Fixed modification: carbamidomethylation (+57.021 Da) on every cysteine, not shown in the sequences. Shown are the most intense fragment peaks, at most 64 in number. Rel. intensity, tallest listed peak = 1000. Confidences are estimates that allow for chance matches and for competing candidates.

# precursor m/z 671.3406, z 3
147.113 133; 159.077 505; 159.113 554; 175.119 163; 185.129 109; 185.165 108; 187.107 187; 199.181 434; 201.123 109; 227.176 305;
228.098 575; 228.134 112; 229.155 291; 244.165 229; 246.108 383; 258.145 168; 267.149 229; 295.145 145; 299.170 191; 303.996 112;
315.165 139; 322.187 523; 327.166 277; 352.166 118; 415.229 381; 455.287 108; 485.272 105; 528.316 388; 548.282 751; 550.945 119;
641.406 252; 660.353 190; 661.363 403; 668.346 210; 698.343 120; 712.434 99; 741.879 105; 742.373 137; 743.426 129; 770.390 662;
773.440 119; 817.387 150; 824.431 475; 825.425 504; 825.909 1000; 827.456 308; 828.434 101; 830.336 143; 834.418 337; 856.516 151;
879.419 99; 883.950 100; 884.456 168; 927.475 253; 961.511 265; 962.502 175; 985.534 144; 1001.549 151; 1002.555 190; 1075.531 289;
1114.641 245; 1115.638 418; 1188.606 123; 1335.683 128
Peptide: SASVQGFFLNHYLPEFR, probability 99%
Formula: C95H134N24O25 | Calculated monoisotopic mass: 2010.9952 Da | Matched intensity: 56% | Bond coverage: 13 of 16 | Protein match: Prostaglandin reductase-3 (PTGR3, Q24K16) | Order not shown by the fragments: S1-A2, N10-H11, P14-E15
Fragment annotation:
825.909  y13-NH3++
548.282  y4+
770.390  y12++
228.098  b3-H2O+
159.113  int(SV-CO)
322.187  y2+
159.077  b2+
824.431  y6+
661.363  y5+
246.108  b3+
834.418  y13++
1075.531  y8+
327.166  b4-H2O+
927.475  y15++
267.149  int(FF-CO)
668.346  y10++
187.107  int(SV)
884.456  y14++ M+1
258.145  int(ASV)
175.119  y1+
295.145  int(FF)
315.165  int(SVQ)
1335.683  y10+
1188.606  y9+
352.166  int(GFF)
228.134  int(VQ)
741.879  y11++
883.950  y14++
Apparently also in the isolation window: IILDLISESPIK/2 at m/z 670.91, with y1+ 147.113, b2+ 227.176, b4+ 455.287, y6+ 660.353, y7+ 773.440, y9+ 1001.549, y10+ 1114.641

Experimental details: Taxon: Bos taurus. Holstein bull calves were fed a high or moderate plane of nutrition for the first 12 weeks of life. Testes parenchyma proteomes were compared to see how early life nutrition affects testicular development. Recorded for this sample: material: testes parenchyma. Cleaved with trypsin. MS2 spectra: HCD, acquired on Q Exactive.